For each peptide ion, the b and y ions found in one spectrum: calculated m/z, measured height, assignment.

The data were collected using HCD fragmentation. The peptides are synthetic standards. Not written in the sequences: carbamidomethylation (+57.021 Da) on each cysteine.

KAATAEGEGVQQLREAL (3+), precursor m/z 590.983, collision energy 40
132.1019	51	y1
200.1394	7	b2
203.1390	7	y2
271.1765	12	b3
315.1663	9	b7(2+)
372.2242	10	b4
408.1983	7	b9(2+)
443.2613	25	b5
488.2827	53	y4
572.3038	29	b6
601.3668	69	y5
629.3253	35	b7
720.3837	6	b14(2+)
729.4254	82	y6
758.3679	11	b8
815.3893	72	b9
857.4839	100	y7
914.4578	18	b10
956.5524	7	y8
1013.5738	13	y9

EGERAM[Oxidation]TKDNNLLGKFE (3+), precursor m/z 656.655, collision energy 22
148.0604	60	y1
187.0713	17	b2
295.1288	62	y2
480.2453	29	y4
517.7322	24	b9(2+)
574.7537	8	b10(2+)
593.3293	40	y5
688.3171	33	b12(2+)
706.4134	10	y6
744.8592	40	b13(2+)
773.3699	19	b14(2+)
837.4174	100	b15(2+)
910.9516	25	b16(2+)
919.4302	8	b8

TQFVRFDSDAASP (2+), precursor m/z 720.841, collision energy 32
116.0706	100	y1
203.1026	69	y2
230.1135	36	b2
377.1819	6	b3
447.7271	2	b7(2+)
476.2504	1	b4
548.7565	29	b9(2+)
584.2751	15	b10(2+)
619.7936	2	b11(2+)
632.3515	5	b5
663.3097	3	b12(2+)
779.4199	2	b6
894.4468	13	b7
965.4323	2	y9
981.4789	5	b8
1064.5007	2	y10
1096.5059	46	b9
1167.5430	29	b10
1211.5691	13	y11
1238.5801	42	b11
1325.6121	30	b12

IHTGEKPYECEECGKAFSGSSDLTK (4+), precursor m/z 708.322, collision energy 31
147.1128	15	y1
248.1605	19	y2
251.1503	100	b2
352.1979	14	b3
361.2445	16	y3
382.2085	2	b7(2+)
397.6982	1	y8(2+)
409.2194	1	b4
463.7402	3	b8(2+)
471.2324	1	y9(2+)
476.2715	2	y4
528.2615	3	b9(2+)
538.2620	4	b5
563.3035	2	y5
570.7984	3	y11(2+)
592.5907	1	y16(3+)
599.3091	3	y12(2+)
608.2768	2	b10(2+)
630.6100	6	b16(3+)
666.3569	4	b6
672.7981	5	b11(2+)
679.3245	10	y13(2+)
679.6329	1	b17(3+)
707.3570	19	y7
722.3102	9	y19(3+)
737.3194	4	b12(2+)
743.8458	5	y14(2+)
765.0085	6	y20(3+)
794.3890	33	y8
808.3671	6	y15(2+)
817.3347	3	b13(2+)
824.0143	5	b22(3+)
827.0299	14	y22(3+)
845.8455	5	b14(2+)
860.7125	70	y23(3+)
861.7090	15	b23(3+)
888.3824	10	y16(2+)
906.3988	4	y24(3+)
909.8929	2	b15(2+)
941.4575	24	y9
945.4114	2	b16(2+)
952.9037	5	y17(2+)
1012.4946	21	y10
1018.9457	2	b17(2+)
1034.4353	5	y18(2+)
1055.5156	1	b9
1082.9617	23	y19(2+)
1147.0092	1	y20(2+)
1197.6110	2	y12
1235.5179	3	b22(2+)

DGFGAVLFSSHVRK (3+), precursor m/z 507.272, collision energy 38
147.1128	4	y1
173.0557	11	b2
270.1743	4	y4(2+)
303.2139	8	y2
313.6903	3	y5(2+)
320.1241	4	b3
357.2063	12	y6(2+)
377.1456	3	b4
402.2823	11	y3
430.7405	29	y7(2+)
448.1827	1	b5
487.2825	29	y8(2+)
536.8167	16	y9(2+)
539.3412	14	y4
572.3353	4	y10(2+)
600.8460	18	y11(2+)
626.3733	23	y5
674.3802	1	y12(2+)
713.4053	77	y6
860.4737	100	y7
973.5578	45	y8
1072.6262	5	y9

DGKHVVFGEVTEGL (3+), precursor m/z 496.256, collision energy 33
132.1019	100	y1
173.0557	1	b2
189.1234	95	y2
301.1506	3	b3
318.1660	3	y3
318.6768	2	b6(2+)
392.2110	1	b7(2+)
419.2137	1	y4
420.7218	5	b8(2+)
438.2096	5	b4
485.2431	49	b9(2+)
534.7773	18	b10(2+)
537.2780	17	b5
585.3011	8	b11(2+)
636.3464	17	b6
649.8224	2	b12(2+)
678.3331	1	b13(2+)
783.4148	7	b7
840.4363	4	b8
969.4789	19	b9
1068.5472	7	b10
1169.5950	1	b11

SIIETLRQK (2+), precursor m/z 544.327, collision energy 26
147.1128	33	y1
201.1234	53	b2
314.2074	13	b3
387.7271	8	y6(2+)
431.2725	5	y3
443.2500	6	b4
444.2691	100	y7(2+)
500.8111	11	y8(2+)
645.4042	34	y5
774.4468	69	y6
813.4828	6	b7
887.5309	73	y7
941.5414	11	b8

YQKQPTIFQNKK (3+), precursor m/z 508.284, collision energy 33
147.1128	28	y1
274.6450	2	b4(2+)
275.2078	11	y2
292.1292	25	b2
323.1714	4	b5(2+)
332.6925	19	y5(2+)
373.6952	13	b6(2+)
389.2507	21	y3
420.2242	7	b3
488.2847	22	y8(2+)
517.3093	22	y4
548.2827	39	b4
552.3140	3	y9(2+)
616.3615	21	y10(2+)
664.3777	100	y5
680.3908	7	y11(2+)
746.3832	10	b6
777.4617	45	y6
859.4672	6	b7
878.5094	14	y7
975.5622	44	y8
1103.6207	4	y9

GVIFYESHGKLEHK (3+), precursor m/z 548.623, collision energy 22
147.1128	1	y1
157.0972	14	b2
270.1812	15	b3
284.1717	3	y2
356.2110	1	y6(2+)
413.2143	1	y3
417.2496	2	b4
424.7405	1	y7(2+)
468.2565	2	y8(2+)
526.2984	1	y4
532.7778	6	y9(2+)
580.3130	1	b5
614.3094	44	y10(2+)
680.8484	3	b12(2+)
687.8437	100	y11(2+)
709.3555	1	b6
711.4148	1	y6
744.3857	74	y12(2+)
749.3779	2	b13(2+)
848.4737	1	y7
935.5057	1	y8

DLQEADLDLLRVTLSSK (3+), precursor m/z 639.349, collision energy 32
147.1128	17	y1
229.1183	33	b2
234.1448	15	y2
268.1579	1	y5(2+)
321.1768	17	y3
357.1768	10	b3
395.7427	2	y7(2+)
434.2609	5	y4
452.2847	3	y8(2+)
486.2195	5	b4
508.8268	21	y9(2+)
535.3086	6	y5
566.3402	18	y10(2+)
622.8823	41	y11(2+)
634.3770	4	y6
680.3958	42	y12(2+)
715.9143	75	y13(2+)
780.4356	100	y14(2+)
790.4781	4	y7
844.4649	41	y15(2+)
901.0069	1	y16(2+)
903.5622	4	y8
1016.6462	6	y9
1131.6732	5	y10
1244.7573	2	y11
1359.7842	2	y12
1430.8213	2	y13

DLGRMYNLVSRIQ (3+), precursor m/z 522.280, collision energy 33
147.0764	8	y1
221.6241	1	b4(2+)
229.1183	8	b2
252.1505	1	y4(2+)
260.1605	5	y2
286.1397	1	b3
287.1443	1	b5(2+)
301.6847	3	y5(2+)
358.2267	1	y6(2+)
368.6760	1	b6(2+)
416.2616	4	y3
425.6974	6	b7(2+)
442.2408	3	b4
482.2395	5	b8(2+)
503.2936	100	y4
573.2814	4	b5
602.3621	59	y5
640.3506	1	y10(2+)
653.3403	3	b11(2+)
668.8613	49	y11(2+)
709.8823	1	b12(2+)
715.4461	10	y6
736.3447	8	b6
829.4890	3	y7
850.3876	31	b7
963.4717	11	b8
992.5524	1	y8
1123.5929	1	y9

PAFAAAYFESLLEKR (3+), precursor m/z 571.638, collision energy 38
169.0972	87	b2
175.1190	59	y1
273.1739	7	y4(2+)
303.2139	77	y2
316.1656	50	b3
329.7159	5	y5(2+)
373.2320	9	y6(2+)
387.2027	36	b4
432.2565	35	y3
437.7533	5	y7(2+)
458.2398	41	b5
511.2875	13	y8(2+)
529.2769	75	b6
545.3406	71	y4
592.8192	5	y9(2+)
628.3377	6	y10(2+)
658.4246	32	y5
663.8563	5	y11(2+)
692.3402	28	b7
699.3748	5	y12(2+)
745.4567	100	y6
808.4276	3	y14(2+)
839.4086	5	b8
874.4993	80	y7
1021.5677	70	y8
1168.5674	2	b11
1184.6310	39	y9
1255.6681	20	y10
1326.7052	11	y11
1397.7423	5	y12

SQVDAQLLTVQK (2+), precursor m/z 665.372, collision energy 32
147.1128	5	y1
216.0979	100	b2
275.1714	11	y2
315.1663	9	b3
374.2398	11	y3
415.2607	1	y7(2+)
430.1932	4	b4
450.7793	1	y8(2+)
475.2875	28	y4
501.2303	3	b5
557.8270	1	y10(2+)
588.3715	15	y5
629.2889	1	b6
701.4556	13	y6
742.3730	2	b7
829.5142	7	y7
855.4570	1	b8
900.5513	11	y8
956.5048	1	b9
1015.5782	25	y9
1114.6466	23	y10

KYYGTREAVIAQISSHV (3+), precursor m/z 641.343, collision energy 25
118.0863	2	y1
255.1452	23	y2
292.1656	12	b2
335.6796	2	y6(2+)
342.1772	8	y3
385.2032	1	b6(2+)
427.7402	3	y8(2+)
429.2092	21	y4
449.7245	2	b7(2+)
455.2289	4	b3
485.2431	7	b8(2+)
534.7773	28	b9(2+)
542.2933	19	y5
577.3142	9	y11(2+)
591.3193	33	b10(2+)
626.8379	24	b11(2+)
670.3519	17	y6
690.8671	24	b12(2+)
705.8886	2	y13(2+)
734.3994	22	y14(2+)
741.3890	27	y7
747.4092	10	b13(2+)
790.9252	6	b14(2+)
815.9310	79	y15(2+)
834.4412	10	b15(2+)
854.4730	13	y8
897.4626	100	y16(2+)
902.9706	2	b16(2+)
969.4789	2	b8
1024.5786	1	y10
1068.5472	8	b9
1181.6313	3	b10
1252.6685	3	b11